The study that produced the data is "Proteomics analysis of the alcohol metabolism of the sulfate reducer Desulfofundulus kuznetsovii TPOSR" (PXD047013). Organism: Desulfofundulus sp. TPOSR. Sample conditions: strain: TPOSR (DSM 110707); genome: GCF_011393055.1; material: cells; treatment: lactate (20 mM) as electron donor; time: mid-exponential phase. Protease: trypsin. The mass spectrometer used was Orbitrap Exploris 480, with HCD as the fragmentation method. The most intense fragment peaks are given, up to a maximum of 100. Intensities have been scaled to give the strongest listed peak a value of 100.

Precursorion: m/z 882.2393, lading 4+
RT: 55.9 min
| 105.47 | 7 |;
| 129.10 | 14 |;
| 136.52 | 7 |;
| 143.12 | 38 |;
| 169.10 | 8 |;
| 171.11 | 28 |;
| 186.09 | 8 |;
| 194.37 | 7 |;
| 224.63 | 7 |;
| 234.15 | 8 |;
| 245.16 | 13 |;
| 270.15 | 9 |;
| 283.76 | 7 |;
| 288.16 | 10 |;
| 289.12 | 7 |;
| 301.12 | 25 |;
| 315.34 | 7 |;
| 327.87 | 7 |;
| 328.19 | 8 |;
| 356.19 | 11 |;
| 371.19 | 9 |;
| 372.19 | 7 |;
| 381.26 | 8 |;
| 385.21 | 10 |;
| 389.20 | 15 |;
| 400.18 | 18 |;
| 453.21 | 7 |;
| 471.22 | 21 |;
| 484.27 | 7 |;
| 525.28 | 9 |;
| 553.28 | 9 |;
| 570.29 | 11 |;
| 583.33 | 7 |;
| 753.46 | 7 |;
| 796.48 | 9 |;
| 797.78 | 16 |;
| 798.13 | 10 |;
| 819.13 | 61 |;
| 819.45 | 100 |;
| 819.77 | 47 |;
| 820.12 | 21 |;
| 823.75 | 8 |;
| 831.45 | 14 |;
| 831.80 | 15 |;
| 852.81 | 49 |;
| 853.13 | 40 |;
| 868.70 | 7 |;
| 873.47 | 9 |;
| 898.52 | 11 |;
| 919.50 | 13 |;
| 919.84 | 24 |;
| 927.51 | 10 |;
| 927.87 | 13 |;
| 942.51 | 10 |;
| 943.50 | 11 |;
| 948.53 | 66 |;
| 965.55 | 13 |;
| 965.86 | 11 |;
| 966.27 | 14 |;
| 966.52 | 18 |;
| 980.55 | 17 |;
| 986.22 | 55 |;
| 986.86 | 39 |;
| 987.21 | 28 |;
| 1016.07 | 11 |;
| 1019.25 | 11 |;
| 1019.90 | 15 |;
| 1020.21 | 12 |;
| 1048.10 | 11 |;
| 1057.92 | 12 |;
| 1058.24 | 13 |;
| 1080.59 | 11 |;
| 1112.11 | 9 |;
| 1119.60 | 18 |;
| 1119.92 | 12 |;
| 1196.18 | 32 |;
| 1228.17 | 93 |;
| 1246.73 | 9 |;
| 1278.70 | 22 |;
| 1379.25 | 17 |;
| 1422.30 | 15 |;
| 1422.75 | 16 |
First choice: AVGQDVLSSLTPAQQVIKIVRDELAGLM(ox)GGTQSK, probability 0.90
Theoretical neutral mass: 3524.8872 Da
Precursor mass error: +11.6 ppm
Matched intensity: 48%
Bond coverage: 11 of 33
From protein: Signal recognition particle protein (ffh, A0A1M6KU80)
Position in protein: 51-84
Fragment assignments:
mz,ion
1228.17,y23^2
948.53,y27^3
819.13,y23^3
986.22,y28^3
852.81,y24^3
143.12,a2
1196.18,y23-64^2
171.11,b2
301.12,int GQD
919.84,y26^3 iso1
1278.70,y24^2
471.22,b5
400.18,int VGQD
966.52,y18^2
1422.30,y27^2
389.20,int SSLT
129.10,y1-18
919.50,y26^3
570.29,b6
356.19,b4
1019.25,y29^3
1016.07,y19^2
288.16,int LSS
371.19,int ELAG
270.15,int TPA
234.15,y2
328.19,int DVL
453.21,b5-18